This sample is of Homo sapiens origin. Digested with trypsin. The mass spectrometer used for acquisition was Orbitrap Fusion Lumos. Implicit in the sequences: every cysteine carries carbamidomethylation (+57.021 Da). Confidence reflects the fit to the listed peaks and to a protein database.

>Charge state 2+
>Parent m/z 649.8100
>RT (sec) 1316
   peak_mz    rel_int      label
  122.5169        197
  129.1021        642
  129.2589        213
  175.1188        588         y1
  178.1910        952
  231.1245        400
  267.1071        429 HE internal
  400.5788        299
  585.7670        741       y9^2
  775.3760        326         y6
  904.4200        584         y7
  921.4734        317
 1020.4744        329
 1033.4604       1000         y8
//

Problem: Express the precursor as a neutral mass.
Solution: Multiplying (m/z − 1.00728) by 2 gives a neutral mass of 1297.605 Da.

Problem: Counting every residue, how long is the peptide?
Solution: The peptide is 10 residues long.

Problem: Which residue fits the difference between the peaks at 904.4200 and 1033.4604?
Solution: gap=129.0404; residue=glutamate (E); residue mass=129.0426

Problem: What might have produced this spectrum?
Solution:
  KHEETECPLR, high, 99%

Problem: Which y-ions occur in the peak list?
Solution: y1, y6, y7, y8 and y9.